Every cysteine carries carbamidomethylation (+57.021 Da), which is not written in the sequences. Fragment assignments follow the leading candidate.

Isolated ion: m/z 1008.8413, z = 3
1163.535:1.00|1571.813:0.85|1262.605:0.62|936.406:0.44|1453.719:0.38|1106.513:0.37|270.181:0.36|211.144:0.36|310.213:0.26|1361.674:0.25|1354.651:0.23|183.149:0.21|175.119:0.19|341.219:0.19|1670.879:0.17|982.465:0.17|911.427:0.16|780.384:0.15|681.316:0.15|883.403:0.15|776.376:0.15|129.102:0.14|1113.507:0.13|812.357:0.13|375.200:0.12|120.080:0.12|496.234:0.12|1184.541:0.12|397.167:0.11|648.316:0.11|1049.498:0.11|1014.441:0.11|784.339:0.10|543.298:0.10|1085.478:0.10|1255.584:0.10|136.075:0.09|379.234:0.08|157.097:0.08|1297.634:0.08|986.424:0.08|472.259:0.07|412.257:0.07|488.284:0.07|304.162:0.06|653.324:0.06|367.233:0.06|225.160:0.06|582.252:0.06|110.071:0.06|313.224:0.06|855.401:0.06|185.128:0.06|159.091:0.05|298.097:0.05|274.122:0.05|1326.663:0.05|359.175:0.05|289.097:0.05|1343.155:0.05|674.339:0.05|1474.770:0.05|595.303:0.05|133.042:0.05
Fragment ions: 110.071 (immonium H), 129.102 (a2), 133.042 (immonium C(cam)), 157.097 (b2), 175.119 (y1), 183.149 (int. PL-CO), 185.128 (int. LA), 211.144 (int. PL), 270.181 (b3), 274.122 (int. IC), 289.097 (int. CQ), 298.097 (int. CH), 304.162 (y2), 310.213 (int. VPL), 313.224 (a4), 341.219 (b4), 375.200 (y3), 397.167 (int. VCH), 472.259 (b5), 488.284 (y4), 496.234 (int. VCHV), 543.298 (b6), 648.316 (y5), 674.339 (b7), 776.376 (y6), 936.406 (y7), 1049.498 (y8), 1106.513 (y9), 1163.535 (y10), 1255.584 (b12), 1262.605 (y11), 1354.651 (b13), 1361.674 (y12), 1453.719 (b14), 1474.770 (y13), 1571.813 (y14), 1670.879 (y15)
Best match: GVLAMAMGQVCHVVPLVVGGICQCLAER, secure, 99%
PTMs: only the fixed ones
Chemical formula: C128H218N38O36S5
Error: +0.7 ppm
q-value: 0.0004
Organism: Zalophus californianus
Precursor neutral mass: 3023.502 Da

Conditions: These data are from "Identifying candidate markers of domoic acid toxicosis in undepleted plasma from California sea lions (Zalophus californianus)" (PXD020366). Species sampled: Zalophus californianus. Sample conditions: material: plasma, undepleted. The digest was prepared with trypsin. The data come from Orbitrap Fusion Lumos.